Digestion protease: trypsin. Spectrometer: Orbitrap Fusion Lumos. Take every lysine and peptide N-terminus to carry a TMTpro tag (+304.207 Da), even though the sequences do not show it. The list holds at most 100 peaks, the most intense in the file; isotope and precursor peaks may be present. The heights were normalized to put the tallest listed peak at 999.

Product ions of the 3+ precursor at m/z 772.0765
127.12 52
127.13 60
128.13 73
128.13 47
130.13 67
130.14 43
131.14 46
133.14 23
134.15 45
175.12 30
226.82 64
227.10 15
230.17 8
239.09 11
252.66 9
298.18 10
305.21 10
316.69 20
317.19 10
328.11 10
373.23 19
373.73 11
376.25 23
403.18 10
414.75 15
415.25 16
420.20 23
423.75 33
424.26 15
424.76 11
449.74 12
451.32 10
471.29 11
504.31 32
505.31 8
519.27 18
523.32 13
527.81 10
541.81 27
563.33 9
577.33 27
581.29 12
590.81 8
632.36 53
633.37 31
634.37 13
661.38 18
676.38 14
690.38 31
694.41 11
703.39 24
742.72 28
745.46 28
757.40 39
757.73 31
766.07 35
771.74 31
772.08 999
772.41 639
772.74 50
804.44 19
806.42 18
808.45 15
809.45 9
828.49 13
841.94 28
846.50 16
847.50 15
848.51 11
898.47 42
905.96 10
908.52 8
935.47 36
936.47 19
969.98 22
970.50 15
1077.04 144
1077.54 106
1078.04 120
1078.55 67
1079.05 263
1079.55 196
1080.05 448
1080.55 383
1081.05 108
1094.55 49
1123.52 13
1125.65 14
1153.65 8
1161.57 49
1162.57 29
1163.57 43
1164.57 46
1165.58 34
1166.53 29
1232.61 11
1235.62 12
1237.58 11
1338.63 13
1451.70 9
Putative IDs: unidentified